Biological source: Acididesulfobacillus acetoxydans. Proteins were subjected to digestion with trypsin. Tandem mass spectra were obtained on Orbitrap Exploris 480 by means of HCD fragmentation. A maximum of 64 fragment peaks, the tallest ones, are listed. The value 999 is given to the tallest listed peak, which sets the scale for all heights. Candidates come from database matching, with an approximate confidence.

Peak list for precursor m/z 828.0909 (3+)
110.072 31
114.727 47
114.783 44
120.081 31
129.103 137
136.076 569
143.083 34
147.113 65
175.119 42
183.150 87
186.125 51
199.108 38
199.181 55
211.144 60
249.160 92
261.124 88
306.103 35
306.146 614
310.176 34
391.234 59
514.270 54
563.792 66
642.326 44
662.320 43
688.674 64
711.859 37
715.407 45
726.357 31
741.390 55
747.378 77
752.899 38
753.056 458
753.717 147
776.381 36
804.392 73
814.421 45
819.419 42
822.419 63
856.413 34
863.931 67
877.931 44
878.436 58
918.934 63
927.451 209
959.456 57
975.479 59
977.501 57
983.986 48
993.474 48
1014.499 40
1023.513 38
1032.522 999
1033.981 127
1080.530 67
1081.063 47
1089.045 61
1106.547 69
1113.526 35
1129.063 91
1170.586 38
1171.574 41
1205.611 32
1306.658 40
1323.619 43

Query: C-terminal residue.
Lysine (K)

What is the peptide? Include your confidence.
* AAYIPIPDRVEYTHDVQGFYK	very strong, 99%

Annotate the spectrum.
m/z 147.11: y1
m/z 310.18: y2
m/z 514.27: y4
m/z 642.33: y5
m/z 741.39: y6
m/z 856.41: y7
m/z 993.47: y8
m/z 927.45: y15 2+
m/z 983.99: y16 2+
m/z 1032.52: y17 2+
m/z 1089.05: y18 2+
m/z 1170.59: y19 2+
m/z 143.08: b2
m/z 306.15: b3
m/z 129.10: y1-H2O
m/z 975.48: y8-H2O
m/z 918.93: y15-NH3 2+
m/z 1023.51: y17-H2O 2+
m/z 1080.53: y18-NH3 2+
m/z 822.42: precursor-NH3 3+
m/z 183.15: int. IP-CO
m/z 211.14: int. IP
m/z 110.07: H immonium
m/z 120.08: F immonium
m/z 136.08: Y immonium

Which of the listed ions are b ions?
b2 and b3.

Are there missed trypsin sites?
Missed cleavage count: 1; located after R9.

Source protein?
Transcriptional regulator Spx (DEACI_2614, A0A8S0W3U7), residues 172 to 192.

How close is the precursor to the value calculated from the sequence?
The error is +7.2 ppm, given a calculated m/z of 828.0849.